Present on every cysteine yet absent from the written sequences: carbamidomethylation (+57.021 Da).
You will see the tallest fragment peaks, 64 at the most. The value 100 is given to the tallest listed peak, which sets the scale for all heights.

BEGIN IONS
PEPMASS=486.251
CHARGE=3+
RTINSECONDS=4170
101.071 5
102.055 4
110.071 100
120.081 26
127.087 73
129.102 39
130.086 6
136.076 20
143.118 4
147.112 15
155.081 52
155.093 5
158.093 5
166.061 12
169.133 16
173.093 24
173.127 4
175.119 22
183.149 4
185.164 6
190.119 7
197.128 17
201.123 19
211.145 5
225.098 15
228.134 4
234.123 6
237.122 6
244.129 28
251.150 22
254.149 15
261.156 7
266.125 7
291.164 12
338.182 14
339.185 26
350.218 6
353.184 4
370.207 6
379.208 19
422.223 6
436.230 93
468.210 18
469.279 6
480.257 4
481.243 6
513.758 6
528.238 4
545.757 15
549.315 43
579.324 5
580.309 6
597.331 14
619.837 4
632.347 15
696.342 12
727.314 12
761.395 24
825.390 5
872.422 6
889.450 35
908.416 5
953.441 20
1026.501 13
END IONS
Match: GPVIHQEM[Oxidation]IGGFR (near certain, 99%)
PTMs: oxidation on M8
Calculated monoisotopic mass: 1455.7293 Da
Share of listed intensity explained: 62%
Bonds covered: 10 of 12
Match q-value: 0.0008
Protein match: Complement C3 (C3, Q2UVX4)
Residues: 1121-1133
Organism: Bos taurus
Neutral mass: 1455.731 Da
Order not shown by the fragments: G1-P2, G11-F12
Assignments: 175.12 is y1, 379.21 is y3, 436.23 is y4, 549.32 is y5, 696.34 is y6, 825.39 is y7, 953.44 is y8, 545.76 is y9 2+, 155.08 is b2, 254.15 is b3, 632.35 is b6, 761.40 is b7, 908.42 is b8, 158.09 is y1-NH3, 889.45 is y8-CH4SO, 513.76 is y9-CH4SO 2+, 127.09 is a2, 169.13 is PV-CO internal, 197.13 is PV internal, 228.13 is IGG internal, 251.15 is IH internal, 266.13 is HQ internal, 350.22 is VIH internal, 101.07 is imm. Q, 102.06 is imm. E, 110.07 is imm. H, 120.08 is imm. F

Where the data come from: Proteins were cut into peptides with trypsin. The mass spectrometer used for acquisition was Q Exactive Plus.